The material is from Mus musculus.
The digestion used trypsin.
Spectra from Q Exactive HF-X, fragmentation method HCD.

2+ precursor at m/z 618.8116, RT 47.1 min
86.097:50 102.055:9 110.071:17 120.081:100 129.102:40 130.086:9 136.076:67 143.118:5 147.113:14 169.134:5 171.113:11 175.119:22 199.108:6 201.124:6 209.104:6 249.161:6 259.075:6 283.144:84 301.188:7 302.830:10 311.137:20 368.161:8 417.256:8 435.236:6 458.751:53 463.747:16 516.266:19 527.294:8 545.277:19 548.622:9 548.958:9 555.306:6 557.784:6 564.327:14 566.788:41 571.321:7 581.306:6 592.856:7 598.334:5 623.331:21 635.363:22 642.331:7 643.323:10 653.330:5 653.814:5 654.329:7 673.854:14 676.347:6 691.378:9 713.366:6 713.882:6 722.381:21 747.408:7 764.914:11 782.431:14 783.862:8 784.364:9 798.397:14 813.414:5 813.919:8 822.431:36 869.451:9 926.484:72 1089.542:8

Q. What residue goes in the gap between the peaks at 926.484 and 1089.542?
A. That is a gap of 163.058, so it matches tyrosine (Y) (residue mass 163.063).

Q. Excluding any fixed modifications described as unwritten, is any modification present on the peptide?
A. No modification to report.

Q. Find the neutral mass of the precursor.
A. The neutral mass is 1235.609 Da, from (m/z − 1.00728) × 2.

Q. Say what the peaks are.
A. 147.113 y1 +K; 417.256 y3 +NR; 564.327 y4 +F; 635.363 y5 +A; 782.431 y6 +F; 435.236 y7++ +S; 926.484 y8 +G; 463.747 y8++; 1089.542 y9 +Y; 545.277 y9++; 311.137 b2 +FY; 368.161 b3 +G; 129.102 y1-H2O; 130.086 y1-NH3; 283.144 a2; 120.081 imm(F); 136.076 imm(Y)

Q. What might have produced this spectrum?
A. FYGSFAFNRK
Confidence: high, 99%

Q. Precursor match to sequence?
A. theoretical_mz=618.8116; error=-0.1 ppm.